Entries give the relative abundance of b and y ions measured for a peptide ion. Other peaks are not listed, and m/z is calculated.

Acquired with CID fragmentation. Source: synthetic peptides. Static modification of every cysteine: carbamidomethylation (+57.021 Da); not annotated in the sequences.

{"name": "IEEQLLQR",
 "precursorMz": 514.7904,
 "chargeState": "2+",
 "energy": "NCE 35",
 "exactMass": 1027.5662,
 "mz": [458.2484,786.4468,243.1339,416.2616,303.1775,500.2351,657.4042,529.3456,613.3192,726.4033,372.1765,393.7271,854.4618,915.4894,175.1190],
 "intensity": [100,65,31,25,23,23,16,14,12,10,8,8,8,8,7],
 "ann": ["y7 2+","y6","b2","y3","y2","b4","y5","y4","b5","b6","b3","y6 2+","b7","y7","y1"]}

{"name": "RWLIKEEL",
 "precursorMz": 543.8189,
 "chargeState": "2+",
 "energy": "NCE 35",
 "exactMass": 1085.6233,
 "mz": [478.2716,569.3558,697.4508,413.7503,826.4934,456.2718,518.2820,631.3661,343.1877,261.1445,390.1871,930.5295,465.7684,955.5359,372.7287,744.4502,316.1867],
 "intensity": [100,97,70,45,40,38,24,7,6,5,5,5,4,3,2,2,1],
 "ann": ["b7 2+","b4","b5","b6 2+","b6","b3","y4","y5","b2","y2","y3","y7","y7 2+","b7","y6 2+","y6","y5 2+"]}

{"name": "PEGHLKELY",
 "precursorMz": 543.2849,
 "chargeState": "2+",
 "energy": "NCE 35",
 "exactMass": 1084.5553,
 "mz": [452.7480,534.2671,904.4887,859.4672,182.0812,421.1830,430.2372,662.3621,552.3028,665.3868,295.1652,396.2060,791.4046,227.1026,331.6847,494.7585,284.1241,401.7265,424.2078,802.4457,988.5098],
 "intensity": [100,69,24,16,12,9,9,9,8,8,7,7,7,6,6,4,2,2,2,2,2],
 "ann": ["b8 2+","b5","b8","y7","y1","b4","y7 2+","b6","y4","y5","y2","b7 2+","b7","b2","b6 2+","y8 2+","b3","y6 2+","y3","y6","y8"]}

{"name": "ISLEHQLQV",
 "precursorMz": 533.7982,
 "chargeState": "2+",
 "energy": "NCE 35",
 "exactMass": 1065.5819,
 "mz": [475.2587,821.4516,866.4730,246.1448,949.5101,411.2294,708.3675,201.1234,433.7402,624.3464,443.2500,477.2562,580.3090,953.5051,359.2289,487.2875,753.3890,354.6874],
 "intensity": [100,29,9,8,8,7,6,5,5,4,3,3,3,3,2,2,2,1],
 "ann": ["b8 2+","b7","y7","y2","b8","b7 2+","b6","b2","y7 2+","y5","b4","y8 2+","b5","y8","y3","y4","y6","b6 2+"]}

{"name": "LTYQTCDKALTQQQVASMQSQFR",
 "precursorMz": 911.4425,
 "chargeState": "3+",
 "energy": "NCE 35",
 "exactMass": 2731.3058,
 "mz": [883.4091,954.4462,889.9407,840.4065,665.3365,537.2780,882.3662,1053.5146,796.3770,1098.5248,1194.5823,769.8726,776.3772,968.9753,1081.4983,1181.5731,1206.0701,826.4147,767.3392,925.4593,1034.4955,1142.0409,450.2459,712.3480,1295.6300,322.1874,719.3488,861.9332,1178.0626,597.7948,655.3195,1010.4612,1063.5095,1259.5942,1309.6317,1423.6886,1551.7472,527.2609,607.3086,648.3187,983.4942,1114.0333,1279.6044,333.1719,591.2902],
 "intensity": [100,47,29,26,20,18,16,16,13,13,12,11,9,9,8,8,8,7,6,6,6,6,5,5,5,4,4,4,4,3,3,3,3,3,3,3,3,2,2,2,2,2,2,1,1],
 "ann": ["y7","y8","b15 2+","b14 2+","y5","y4","b7","y9","y6","b19 2+","b10","y13 2+","b13 2+","b17 2+","b9","y10","b21 2+","y14 2+","b6","b16 2+","b18 2+","b20 2+","y3","b12 2+","b11","y2","y12 2+","y15 2+","y20 2+","b10 2+","y11 2+","b8","y18 2+","y21 2+","y11","b12","b13","y9 2+","b5","b11 2+","y17 2+","y19 2+","b22 2+","y5 2+","y10 2+"]}

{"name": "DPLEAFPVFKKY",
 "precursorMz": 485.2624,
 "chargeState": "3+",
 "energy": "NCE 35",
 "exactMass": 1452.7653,
 "mz": [564.8080,621.3501,500.2867,464.7682,391.2340,326.1711,455.2137,781.4607,585.3395,673.3192,213.0870,526.2507,310.1761,669.8765,684.4079,438.2711,182.0812,219.6392,293.1734,636.8530,770.3719,928.5291,999.5662],
 "intensity": [100,90,62,47,39,30,27,22,18,17,15,12,5,5,5,3,2,2,2,2,1,1,1],
 "ann": ["y9 2+","y10 2+","y8 2+","y7 2+","y6 2+","b3","b4","y6","y4","b6","b2","b5","y2","y11 2+","y5","y3","y1","y3 2+","y4 2+","b11 2+","b7","y7","y8"]}

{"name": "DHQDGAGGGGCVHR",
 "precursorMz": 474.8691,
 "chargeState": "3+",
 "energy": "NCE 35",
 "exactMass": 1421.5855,
 "mz": [585.7571,400.1850,253.0931,426.6652,521.7278,343.1636,381.1517,411.2463,435.7036,464.2143,624.2372,312.1779,371.6743,571.2769,628.2984,175.1190,553.2001,286.1421,398.1544,556.2147,681.2587,685.3198,799.3628,496.1786,738.2802,742.3413,277.1037,314.6528,369.6437,852.3231],
 "intensity": [100,61,52,52,43,39,39,35,35,35,35,30,30,22,22,17,17,13,13,13,13,13,13,9,9,9,4,4,4,4],
 "ann": ["y12 2+","y8 2+","b2","b10 2+","y11 2+","y6 2+","b3","y3","y9 2+","y10 2+","b6","y2","y7 2+","y4","y5","y1","b5","y4 2+","b9 2+","b12 2+","b7","y6","y8","b4","b8","y7","b5 2+","y5 2+","b8 2+","b10"]}

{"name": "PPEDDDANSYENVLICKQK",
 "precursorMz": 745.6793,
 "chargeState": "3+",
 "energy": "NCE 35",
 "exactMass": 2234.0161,
 "mz": [669.2362,980.9333,789.4651,676.3810,1002.5765,691.3608,563.2970,1069.4890,783.9009,841.4143,501.7919,554.2093,854.3163,941.3483,566.3132,888.5335,647.8448,1104.4116,1233.4542,439.1823,956.4413,1044.9625,338.6942,395.2362,403.2664,898.9278,1020.9626,1347.4972,444.7704,324.1554,1131.6190,275.1714,740.2733,282.1521,1446.5656],
 "intensity": [100,70,68,48,48,43,38,34,25,25,23,21,21,21,20,20,18,18,18,16,14,14,12,12,12,12,12,12,9,7,7,5,5,4,4],
 "ann": ["b6","b17 2+","y6","y5","y8","y11 2+","y4","y18 2+","y13 2+","y14 2+","y8 2+","b5","b8","b9","y9 2+","y7","y10 2+","b10","b11","b4","y16 2+","b18 2+","y5 2+","y6 2+","y3","y15 2+","y17 2+","b12","y7 2+","b3","y9","y2","b7","y4 2+","b13"]}

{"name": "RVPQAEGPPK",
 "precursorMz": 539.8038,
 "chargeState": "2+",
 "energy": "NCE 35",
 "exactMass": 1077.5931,
 "mz": [681.3679,398.2398,738.3893,341.2183,823.4308,481.2881,244.1656,552.3253,835.4421,256.1768,369.6983,418.2247,598.3195,922.4993,527.2824,412.2191,466.7511,276.6663,353.2296,726.3781],
 "intensity": [100,93,76,29,24,14,13,12,12,11,9,8,6,6,5,4,4,1,1,1],
 "ann": ["b6","y4","b7","y3","y8","b4","y2","b5","b8","b2","b7 2+","b8 2+","y6","y9","y5","y8 2+","b9 2+","b5 2+","b3","y7"]}